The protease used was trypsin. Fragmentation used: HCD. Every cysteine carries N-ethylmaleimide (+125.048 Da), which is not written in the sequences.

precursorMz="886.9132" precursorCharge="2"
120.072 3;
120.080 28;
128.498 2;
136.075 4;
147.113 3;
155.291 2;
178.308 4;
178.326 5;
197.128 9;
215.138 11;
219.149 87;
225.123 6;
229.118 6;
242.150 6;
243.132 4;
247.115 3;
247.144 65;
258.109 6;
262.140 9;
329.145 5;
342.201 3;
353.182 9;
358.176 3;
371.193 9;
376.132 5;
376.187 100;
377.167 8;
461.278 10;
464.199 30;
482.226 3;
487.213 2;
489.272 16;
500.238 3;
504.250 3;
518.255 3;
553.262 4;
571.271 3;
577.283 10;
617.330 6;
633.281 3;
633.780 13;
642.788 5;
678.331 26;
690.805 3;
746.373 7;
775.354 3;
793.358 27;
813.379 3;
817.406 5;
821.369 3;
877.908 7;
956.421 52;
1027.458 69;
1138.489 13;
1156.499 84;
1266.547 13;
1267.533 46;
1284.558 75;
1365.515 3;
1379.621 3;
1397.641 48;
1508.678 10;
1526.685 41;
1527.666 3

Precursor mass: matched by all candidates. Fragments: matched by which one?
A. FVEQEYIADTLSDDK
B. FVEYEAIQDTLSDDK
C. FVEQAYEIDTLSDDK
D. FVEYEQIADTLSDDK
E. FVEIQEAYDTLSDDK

E; FVEIQEAYDTLSDDK. Matching the b and y ions to the spectrum gives 14 for A, 13 for B, 14 for C, 13 for D and 21 for E.

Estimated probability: 99%
Peak labels: 376.187 -> b3, 219.149 -> a2, 1156.499 -> y10, 1284.558 -> y11, 1027.458 -> y9, 247.144 -> b2, 956.421 -> y8, 1397.641 -> y12, 1267.533 -> y11-NH3, 1526.685 -> y13, 464.199 -> y4, 120.080 -> immonium F, 793.358 -> y7, 678.331 -> y6, 489.272 -> b4, 1266.547 -> y11-H2O, 1138.489 -> y10-H2O, 633.780 -> y11-H2O++, 215.138 -> internal TL, 577.283 -> y5, 1508.678 -> y13-H2O, 461.278 -> a4, 371.193 -> internal EIQ, 197.128 -> internal TL-H2O, 262.140 -> y2, 353.182 -> internal EIQ-H2O, 377.167 -> y3, 746.373 -> b6, 877.908 -> prec-H2O++, 258.109 -> internal QE, 229.118 -> internal VE, 617.330 -> b5, 242.150 -> internal IQ, 225.123 -> internal EI-H2O, 642.788 -> y11++, 817.406 -> b7, 329.145 -> internal QEA, 243.132 -> internal EI, 136.075 -> immonium Y, 342.201 -> internal VEI, 775.354 -> y7-H2O, 500.238 -> internal EIQE, 147.113 -> y1, 813.379 -> y14++, 358.176 -> b3-H2O, 690.805 -> y12-NH3++